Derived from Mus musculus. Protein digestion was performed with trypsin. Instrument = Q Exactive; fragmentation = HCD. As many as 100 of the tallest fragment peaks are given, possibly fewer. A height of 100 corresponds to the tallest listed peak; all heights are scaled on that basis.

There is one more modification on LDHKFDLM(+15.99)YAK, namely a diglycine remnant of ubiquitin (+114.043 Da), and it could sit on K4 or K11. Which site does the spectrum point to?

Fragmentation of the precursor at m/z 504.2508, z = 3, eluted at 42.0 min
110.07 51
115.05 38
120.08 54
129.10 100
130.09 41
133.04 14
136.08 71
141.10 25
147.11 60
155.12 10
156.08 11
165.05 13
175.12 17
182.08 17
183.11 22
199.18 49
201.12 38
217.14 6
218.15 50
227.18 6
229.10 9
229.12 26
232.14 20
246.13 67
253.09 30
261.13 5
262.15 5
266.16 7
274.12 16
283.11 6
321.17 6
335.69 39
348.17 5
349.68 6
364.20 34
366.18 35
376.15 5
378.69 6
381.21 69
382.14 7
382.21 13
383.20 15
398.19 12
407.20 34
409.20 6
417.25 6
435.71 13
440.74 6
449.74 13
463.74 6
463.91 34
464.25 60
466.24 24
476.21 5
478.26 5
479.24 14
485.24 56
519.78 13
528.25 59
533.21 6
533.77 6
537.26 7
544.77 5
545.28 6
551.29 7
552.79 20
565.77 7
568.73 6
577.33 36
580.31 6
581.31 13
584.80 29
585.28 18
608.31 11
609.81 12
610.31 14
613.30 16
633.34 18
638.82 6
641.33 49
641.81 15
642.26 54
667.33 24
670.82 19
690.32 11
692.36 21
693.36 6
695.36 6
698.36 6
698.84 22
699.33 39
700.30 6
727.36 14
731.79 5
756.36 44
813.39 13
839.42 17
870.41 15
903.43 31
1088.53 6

Compatible with y1+ at 147.11, y3+ at 381.21 and y4+ at 528.25: K4. Not compatible: K11. The modification is assigned to K4: LDHK(+114.04)FDLM(+15.99)YAK.

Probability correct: 0.99
What each peak is: 147.11 is y1+ | 218.15 is y2+ | 381.21 is y3+ | 528.25 is y4+ | 641.33 is y5+ | 321.17 is y5++ | 756.36 is y6+ | 378.69 is y6++ | 903.43 is y7+ | 641.81 is y9++ | 699.33 is y10++ | 229.12 is b2+ | 366.18 is b3+ | 608.31 is b4+ | 870.41 is b6+ | 435.71 is b6++ | 565.77 is b8++ | 129.10 is y1-H2O+ | 130.09 is y1-NH3+ | 464.25 is y4-CH4SO+ | 577.33 is y5-CH4SO+ | 692.36 is y6-CH4SO+ | 839.42 is y7-CH4SO+ | 609.81 is y9-CH4SO++ | 667.33 is y10-CH4SO++ | 690.32 is y10-H2O++ | 348.17 is b3-H2O+ | 201.12 is a2+ | 376.15 is internal-DLM(+15.99) | 382.14 is internal-M(+15.99)YA | 110.07 is imm H | 120.08 is imm F | 136.08 is imm Y